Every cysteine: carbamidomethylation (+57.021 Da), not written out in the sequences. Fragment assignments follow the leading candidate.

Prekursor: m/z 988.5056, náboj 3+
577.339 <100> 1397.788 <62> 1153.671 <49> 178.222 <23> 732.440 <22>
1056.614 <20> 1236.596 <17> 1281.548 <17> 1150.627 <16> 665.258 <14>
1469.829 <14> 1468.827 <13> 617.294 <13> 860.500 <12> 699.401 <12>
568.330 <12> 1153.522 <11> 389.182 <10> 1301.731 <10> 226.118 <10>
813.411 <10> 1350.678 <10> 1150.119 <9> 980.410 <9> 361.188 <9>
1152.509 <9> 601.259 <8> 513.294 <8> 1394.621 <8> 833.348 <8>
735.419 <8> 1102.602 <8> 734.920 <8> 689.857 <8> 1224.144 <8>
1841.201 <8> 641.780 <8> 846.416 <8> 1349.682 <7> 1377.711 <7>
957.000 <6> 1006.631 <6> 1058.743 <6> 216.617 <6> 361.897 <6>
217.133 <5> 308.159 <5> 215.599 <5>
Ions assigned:
m/z 226.118: b3
m/z 361.188: a4
m/z 389.182: b4
m/z 577.339: y11++
m/z 601.259: b6-CH4SO
m/z 617.294: internal-PAFTAE
m/z 665.258: b6
m/z 699.401: y13++
m/z 732.440: y6
m/z 734.920: y14++
m/z 735.419: y14++ iso1
m/z 833.348: b8
m/z 860.500: y8
m/z 980.410: b9
m/z 1056.614: y10
m/z 1150.119: y22++
m/z 1150.627: y22++ iso1
m/z 1152.509: b11
m/z 1153.671: y11
m/z 1281.548: b12
m/z 1394.621: b13
m/z 1397.788: y13
m/z 1468.827: y14
m/z 1469.829: y14 iso1
Assignment: GPAYEM[+15.9949]PAFTAELTAPFPPVGAPVKFNK - very strong, 98%
Elemental formula: C140H207N31O38S | Calculated monoisotopic mass: 2962.4939 Da | Explained intensity: 69% | Protein: Collagen alpha-1(VIII) chain (COL8A1, P27658) | Position in protein: 610-637 | Organism: Homo sapiens | Measured neutral mass: 2962.495 Da | Cleavage: one end was not made by the enzyme | Order not shown by the fragments: G1-A3, E5-M6, P7-A8, T10-A11, P16-F17, P19-V20, G21-A22, P23-K28

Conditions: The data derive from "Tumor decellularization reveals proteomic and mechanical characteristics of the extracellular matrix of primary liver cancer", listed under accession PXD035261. This one is from Homo sapiens. Enzyme: trypsin. MS/MS on Orbitrap Fusion Lumos, fragmentation by HCD.